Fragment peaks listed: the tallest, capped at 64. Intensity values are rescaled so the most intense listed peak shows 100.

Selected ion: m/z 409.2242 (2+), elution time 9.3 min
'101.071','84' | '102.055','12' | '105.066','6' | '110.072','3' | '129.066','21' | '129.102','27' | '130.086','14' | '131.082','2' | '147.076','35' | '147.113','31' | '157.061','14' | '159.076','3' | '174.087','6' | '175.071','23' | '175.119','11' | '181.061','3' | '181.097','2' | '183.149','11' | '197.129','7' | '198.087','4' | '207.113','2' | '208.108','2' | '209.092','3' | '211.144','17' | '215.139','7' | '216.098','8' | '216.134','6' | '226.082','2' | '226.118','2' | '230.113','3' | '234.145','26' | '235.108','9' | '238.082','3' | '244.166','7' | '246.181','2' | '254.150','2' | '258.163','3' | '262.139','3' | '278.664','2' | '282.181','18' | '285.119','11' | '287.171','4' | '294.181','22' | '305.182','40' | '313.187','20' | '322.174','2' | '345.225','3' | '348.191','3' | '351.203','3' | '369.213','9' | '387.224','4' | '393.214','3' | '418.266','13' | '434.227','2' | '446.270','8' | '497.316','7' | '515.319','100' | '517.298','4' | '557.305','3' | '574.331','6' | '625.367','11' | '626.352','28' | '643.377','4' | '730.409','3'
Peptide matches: {"SSQPLASK": "99%"}
Modifications: none
Theoretical neutral mass: 816.4341 Da
Backbone bonds with an ion: 7 of 7
Peak labels:
101.071,imm. Q
129.102,y(1)-H2O
130.086,y(1)-NH3
131.082,internal-AS-CO
147.076,a(2)
147.113,y(1)
157.061,b(2)-H2O
159.076,internal-AS
175.071,b(2)
183.149,internal-PL-CO
198.087,internal-SQ-H2O
211.144,internal-PL
216.098,internal-SQ
216.134,y(2)-H2O
226.118,internal-QP
234.145,y(2)
258.163,y(5)++
282.181,internal-PLA
285.119,b(3)-H2O
287.171,y(3)-H2O
305.182,y(3)
313.187,y(6)-H2O++
369.213,internal-PLAS
418.266,y(4)
515.319,y(5)
625.367,y(6)-H2O
626.352,y(6)-NH3
643.377,y(6)
730.409,y(7)

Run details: Species: Homo sapiens. Perchloric acid extraction of acid-soluble proteins, TCA precipitation, trypsin digestion; nanoUPLC BEH C18, 70 min gradient; top-10 DDA on Q Exactive Plus or Q-Tof; yeast ADH digest spike-in for quantitation. The digesting enzyme was trypsin. These are HCD spectra.